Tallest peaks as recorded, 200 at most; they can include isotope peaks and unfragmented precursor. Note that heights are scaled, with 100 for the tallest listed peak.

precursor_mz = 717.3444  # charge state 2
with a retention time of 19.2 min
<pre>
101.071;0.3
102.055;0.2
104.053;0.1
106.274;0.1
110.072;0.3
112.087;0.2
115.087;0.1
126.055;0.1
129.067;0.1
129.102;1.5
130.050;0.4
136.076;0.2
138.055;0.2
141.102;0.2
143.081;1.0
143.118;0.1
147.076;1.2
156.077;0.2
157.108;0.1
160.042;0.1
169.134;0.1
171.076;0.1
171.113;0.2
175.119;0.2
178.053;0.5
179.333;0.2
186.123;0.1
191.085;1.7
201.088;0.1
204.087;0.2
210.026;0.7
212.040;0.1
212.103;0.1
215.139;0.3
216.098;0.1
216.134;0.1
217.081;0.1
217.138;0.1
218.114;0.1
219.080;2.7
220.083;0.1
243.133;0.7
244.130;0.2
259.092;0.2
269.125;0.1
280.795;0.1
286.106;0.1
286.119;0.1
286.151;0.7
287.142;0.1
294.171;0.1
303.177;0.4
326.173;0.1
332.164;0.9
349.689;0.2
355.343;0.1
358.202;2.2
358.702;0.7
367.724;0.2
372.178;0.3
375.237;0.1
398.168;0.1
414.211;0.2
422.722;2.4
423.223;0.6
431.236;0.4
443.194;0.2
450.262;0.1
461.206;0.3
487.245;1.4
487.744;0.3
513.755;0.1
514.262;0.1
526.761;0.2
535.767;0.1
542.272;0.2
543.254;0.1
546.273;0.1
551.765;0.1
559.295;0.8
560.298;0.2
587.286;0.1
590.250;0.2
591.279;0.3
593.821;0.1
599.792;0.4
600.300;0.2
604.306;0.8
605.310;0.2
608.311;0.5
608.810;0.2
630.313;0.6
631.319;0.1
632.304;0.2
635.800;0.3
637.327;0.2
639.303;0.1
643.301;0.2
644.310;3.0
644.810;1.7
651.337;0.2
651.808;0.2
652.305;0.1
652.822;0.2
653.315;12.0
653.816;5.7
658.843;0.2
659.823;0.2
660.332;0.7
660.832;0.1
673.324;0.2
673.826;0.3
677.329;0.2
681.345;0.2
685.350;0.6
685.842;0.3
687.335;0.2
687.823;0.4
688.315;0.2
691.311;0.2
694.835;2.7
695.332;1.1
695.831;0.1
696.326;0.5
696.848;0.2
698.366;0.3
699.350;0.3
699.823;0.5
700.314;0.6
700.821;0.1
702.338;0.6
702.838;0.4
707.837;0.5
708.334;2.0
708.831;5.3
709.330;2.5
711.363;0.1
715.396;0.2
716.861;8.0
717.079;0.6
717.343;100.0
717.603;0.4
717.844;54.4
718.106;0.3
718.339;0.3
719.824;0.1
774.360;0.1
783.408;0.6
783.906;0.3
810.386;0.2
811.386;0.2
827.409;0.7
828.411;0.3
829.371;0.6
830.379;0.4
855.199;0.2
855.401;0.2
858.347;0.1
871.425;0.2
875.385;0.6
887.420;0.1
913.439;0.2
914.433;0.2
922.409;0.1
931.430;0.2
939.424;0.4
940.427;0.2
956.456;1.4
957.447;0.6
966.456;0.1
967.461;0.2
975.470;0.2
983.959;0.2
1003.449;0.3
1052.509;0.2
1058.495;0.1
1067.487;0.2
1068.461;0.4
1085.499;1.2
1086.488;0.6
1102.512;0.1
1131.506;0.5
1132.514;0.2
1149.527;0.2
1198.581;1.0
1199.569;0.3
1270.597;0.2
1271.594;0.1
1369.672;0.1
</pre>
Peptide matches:
  SMLEEERQQRQ, confident, 99%
Elemental formula: C56H96N20O22S; Monoisotopic mass: 1432.6729 Da; Protein match: Large ribosomal subunit protein uL23m (MRPL23, Q16540); Protein positions: 128-138; Taxon: Homo sapiens; Measured neutral mass: 1432.674 Da; Termini: one end was not made by the enzyme; Stretches of unproven order: none
Peak labels: precursor(2+) at 717.343 | precursor(2+) iso1 at 717.844 | precursor-NH3(2+) at 708.831 | b10(2+) at 644.310 | b2 at 219.080 | precursor-NH3(2+) iso1 at 709.330 | y6(2+) at 422.722 | y5(2+) at 358.202 | precursor-H2O(2+) at 708.334 | a2 at 191.085 | b10(2+) iso1 at 644.810 | y7(2+) at 487.245 | y7-NH3 at 956.456 | y8-NH3 at 1085.499 | y1 at 147.076 | y9-NH3 at 1198.581 | b3 at 332.164 | y4 at 559.295 | y6-NH3 at 827.409 | int(LE) at 243.133 | y5(2+) iso1 at 358.702 | y2-NH3 at 286.151 | y6(2+) iso1 at 423.223 | b7 at 875.385 | y9(2+) at 608.311 | b9 at 1131.506 | y3 at 431.236 | y9-NH3(2+) at 599.792 | y1-NH3 at 130.050 | y2 at 303.177 | y5-NH3 at 698.366 | b4 at 461.206 | y6-NH3 iso1 at 828.411 | y7(2+) iso1 at 487.744 | int(LEE) at 372.178 | y10(2+) at 673.826 | int(LE-CO) at 215.139 | precursor(2+) iso2 at 718.339 | Imm-Q at 101.071 | b8 at 1003.449 | b10-NH3(2+) at 635.800 | Imm-R-NH3 at 112.087 | b9 iso1 at 1132.514 | y3-NH3 at 414.211 | y5 at 715.396 | y9(2+) iso1 at 608.810 | b10-NH3 at 1270.597 | b5 at 590.250 | y5-NH3(2+) at 349.689 | b4-H2O at 443.194 | y4 iso1 at 560.298 | int(EE) at 259.092 | y4-NH3 at 542.272 | Imm-E at 102.055 | b10-NH3 iso1 at 1271.594 | y8(2+) at 551.765 | y8 at 1102.512 | Imm-M at 104.053 | y1-H2O at 129.067 | y8-NH3(2+) at 543.254 | b2 iso1 at 220.083

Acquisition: The sample was prepared from Homo sapiens. Recorded for this sample: material: prefrontal cortex, sarkosyl-insoluble filament extract; clinical group: FTLD-TDP type C; extract: sarkosyl-insoluble, chymotrypsin digest; fraction: 1. Enzymatic digestion was performed using chymotrypsin. Recorded with HCD fragmentation (instrument: Q Exactive Plus).